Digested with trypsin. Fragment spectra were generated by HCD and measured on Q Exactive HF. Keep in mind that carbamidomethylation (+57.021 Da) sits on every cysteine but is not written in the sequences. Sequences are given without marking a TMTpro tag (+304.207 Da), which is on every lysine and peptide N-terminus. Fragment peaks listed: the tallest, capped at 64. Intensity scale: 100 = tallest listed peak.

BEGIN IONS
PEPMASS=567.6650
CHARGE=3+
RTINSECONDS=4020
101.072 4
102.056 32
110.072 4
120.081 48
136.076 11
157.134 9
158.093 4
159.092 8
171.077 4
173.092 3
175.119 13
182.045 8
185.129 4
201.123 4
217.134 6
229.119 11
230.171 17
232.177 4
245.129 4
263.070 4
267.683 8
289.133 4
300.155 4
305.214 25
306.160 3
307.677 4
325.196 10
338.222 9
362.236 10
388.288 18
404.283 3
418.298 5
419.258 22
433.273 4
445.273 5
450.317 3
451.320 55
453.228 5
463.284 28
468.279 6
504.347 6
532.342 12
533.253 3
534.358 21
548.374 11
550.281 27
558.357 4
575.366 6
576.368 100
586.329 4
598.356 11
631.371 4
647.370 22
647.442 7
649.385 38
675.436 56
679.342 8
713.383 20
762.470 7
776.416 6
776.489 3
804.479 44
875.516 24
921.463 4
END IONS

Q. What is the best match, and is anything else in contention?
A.
* GTLVEAIDM(ox)K (99%)

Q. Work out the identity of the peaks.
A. b3 (576.368); b4 (675.436); y1 (451.320); b5 (804.479); y3-64 (649.385); immonium E (102.056); b2 (463.284); intact tag (305.214); b6 (875.516); y2-64 (534.358); y3 (713.383); y2 (598.356); int. VE (229.119); a3 (548.374); b1 (362.236); int. AI-28 (157.134); y4-64 (762.470); a4 (647.442); b2-18 (445.273); b3-18 (558.357); int. VEA (300.155); int. DM(ox) (263.070); int. VE-28 (201.123); int. AI (185.129); a5 (776.489)